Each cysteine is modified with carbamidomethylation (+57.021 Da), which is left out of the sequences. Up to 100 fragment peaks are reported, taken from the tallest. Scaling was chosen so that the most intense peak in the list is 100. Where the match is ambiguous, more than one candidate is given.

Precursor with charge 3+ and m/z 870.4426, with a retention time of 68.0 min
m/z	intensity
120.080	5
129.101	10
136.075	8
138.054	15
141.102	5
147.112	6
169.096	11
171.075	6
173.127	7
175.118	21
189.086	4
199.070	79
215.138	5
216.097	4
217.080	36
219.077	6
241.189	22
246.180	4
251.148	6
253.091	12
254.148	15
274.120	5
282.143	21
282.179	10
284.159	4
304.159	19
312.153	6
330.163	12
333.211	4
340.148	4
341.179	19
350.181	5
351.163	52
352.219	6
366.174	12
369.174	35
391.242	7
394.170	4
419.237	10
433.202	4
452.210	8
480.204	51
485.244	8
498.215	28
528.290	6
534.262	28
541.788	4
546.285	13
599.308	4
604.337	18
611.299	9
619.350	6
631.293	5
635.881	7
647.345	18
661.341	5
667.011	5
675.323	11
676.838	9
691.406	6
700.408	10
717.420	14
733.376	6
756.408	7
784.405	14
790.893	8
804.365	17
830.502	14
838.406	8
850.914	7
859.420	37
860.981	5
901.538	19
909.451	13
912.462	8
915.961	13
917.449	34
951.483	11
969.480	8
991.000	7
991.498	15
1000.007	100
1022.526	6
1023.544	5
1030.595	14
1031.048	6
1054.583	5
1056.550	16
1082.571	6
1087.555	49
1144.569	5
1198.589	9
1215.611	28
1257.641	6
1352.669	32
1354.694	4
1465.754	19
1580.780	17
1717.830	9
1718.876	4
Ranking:
1. [Gln->pyro-Glu]-QGLSELPAIHDLHQGILEELEER (very strong)
Elemental formula: C114H181N31O39 | Theoretical neutral mass: 2608.3133 Da | Precursor error: -2.8 ppm | Intensity explained: 72% | From protein: FYVE, RhoGEF and PH domain-containing protein 5 (FGD5, Q6ZNL6) | Organism: Homo sapiens | Neutral mass: 2608.306 Da | Stretches of unproven order: Q1-L3, G15-I16
What each peak is:
mz,ion
141.102,internal PA-CO
169.096,internal PA
175.118,y1
189.086,internal SE-CO
199.070,internal SE-H2O
217.080,internal SE
251.148,internal IH
253.091,internal HD
254.148,a3
282.143,b3
282.179,internal LPA
304.159,y2
312.153,internal LSE-H2O
330.163,internal LSE
341.179,a4
351.163,b4-H2O
366.174,internal IHD
369.174,b4
394.170,y6-NH3 2+
419.237,internal PAIH
433.202,y3
480.204,b5-H2O
498.215,b5
534.262,internal PAIHD
546.285,y4
599.308,y10-H2O 2+
611.299,b6
647.345,internal PAIHDL
675.323,y5
676.838,y11 2+
733.376,y12 2+
790.893,y13 2+
804.365,y6
850.914,y14-NH3 2+
859.420,y14 2+
915.961,y15 2+
917.449,y7
951.483,y16 2+
991.000,y17-H2O 2+
991.498,y17-NH3 2+
1000.007,y17 2+
1056.550,y18 2+
1087.555,y9
1198.589,y10-NH3
1215.611,y10
1257.641,b12
1352.669,y11
1465.754,y12
1580.780,y13
1717.830,y14

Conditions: Species of origin: Homo sapiens. Sample conditions: clinical group: histologically normal; time: fetal; material: heart; extract: basic reversed-phase peptide fractionation; method: basic reversed-phase fractionation, LTQ Orbitrap Elite; fraction: 06. Proteins were proteolysed with trypsin. Fragment ions were generated by HCD.